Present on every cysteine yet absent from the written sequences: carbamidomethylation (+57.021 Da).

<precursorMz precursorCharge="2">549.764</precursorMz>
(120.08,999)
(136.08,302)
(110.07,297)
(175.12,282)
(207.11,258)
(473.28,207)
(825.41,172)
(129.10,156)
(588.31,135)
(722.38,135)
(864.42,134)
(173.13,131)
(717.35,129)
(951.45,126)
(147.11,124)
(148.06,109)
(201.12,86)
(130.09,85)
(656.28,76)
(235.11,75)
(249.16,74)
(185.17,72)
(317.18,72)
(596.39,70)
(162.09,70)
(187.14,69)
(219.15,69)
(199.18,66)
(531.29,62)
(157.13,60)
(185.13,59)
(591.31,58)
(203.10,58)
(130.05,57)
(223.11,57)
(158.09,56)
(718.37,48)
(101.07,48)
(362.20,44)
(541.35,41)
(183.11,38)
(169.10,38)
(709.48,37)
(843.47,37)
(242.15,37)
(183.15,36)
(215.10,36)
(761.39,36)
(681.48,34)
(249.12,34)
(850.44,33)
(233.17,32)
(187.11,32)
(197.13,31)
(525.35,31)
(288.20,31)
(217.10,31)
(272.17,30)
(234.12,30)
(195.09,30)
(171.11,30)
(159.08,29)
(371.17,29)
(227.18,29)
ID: FSFEDNAIR
Confidence: 99%
Also possible: -
Elemental formula: C49H71N13O16
Theoretical neutral mass: 1097.5142 Da
Cleavages seen: 7 of 8
Stretches of unproven order: N6-A7
Peak annotations: {"imm(F)": 120.08, "y1": 175.12, "a2": 207.11, "y4": 473.28, "y5": 588.31, "y7": 864.42, "y6": 717.35, "y8": 951.45, "b2": 235.11, "AI-CO internal": 157.13, "AI internal": 185.13, "y1-NH3": 158.09, "y2": 288.20, "b2-H2O": 217.10}

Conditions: The sample was obtained from Mus musculus. Splenic dendritic cells (Flt3-L expanded) lysed; reduced (TCEP), alkylated (iodoacetamide), digested with Lys-C, trypsin and Glu-C; C18 desalted. Easy nLC 1000, 120 min gradient, Q Exactive HF positive DDA top15 HCD; technical duplicates. The protease used was trypsin. The spectra were recorded on Q Exactive HF.